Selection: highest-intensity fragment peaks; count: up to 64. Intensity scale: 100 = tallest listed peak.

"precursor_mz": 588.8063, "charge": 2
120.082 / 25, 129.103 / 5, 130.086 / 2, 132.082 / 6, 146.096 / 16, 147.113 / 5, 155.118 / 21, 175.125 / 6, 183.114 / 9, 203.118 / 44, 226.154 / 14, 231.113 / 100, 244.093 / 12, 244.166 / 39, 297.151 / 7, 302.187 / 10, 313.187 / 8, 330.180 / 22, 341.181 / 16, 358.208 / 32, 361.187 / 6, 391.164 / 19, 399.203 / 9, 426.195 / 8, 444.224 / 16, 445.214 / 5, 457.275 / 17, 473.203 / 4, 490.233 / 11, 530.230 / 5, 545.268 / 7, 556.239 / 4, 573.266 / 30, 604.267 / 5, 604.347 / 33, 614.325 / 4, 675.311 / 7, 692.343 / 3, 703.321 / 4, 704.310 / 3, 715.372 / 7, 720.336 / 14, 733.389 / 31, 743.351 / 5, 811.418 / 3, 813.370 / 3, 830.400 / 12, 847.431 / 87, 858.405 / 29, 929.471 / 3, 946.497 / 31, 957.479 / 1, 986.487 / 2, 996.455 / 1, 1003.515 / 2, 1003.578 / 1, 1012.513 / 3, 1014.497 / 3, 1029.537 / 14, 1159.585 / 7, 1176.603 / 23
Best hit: not identified
Precursor neutral mass: 1175.598 Da

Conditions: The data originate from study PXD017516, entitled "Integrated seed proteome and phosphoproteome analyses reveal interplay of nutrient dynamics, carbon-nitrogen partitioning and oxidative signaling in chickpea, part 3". Organism: Cicer arietinum. Recorded for this sample: material: seed; extract: TiO2 phosphopeptide enrichment. The peptides result from digestion with trypsin. MS used: TripleTOF 6600.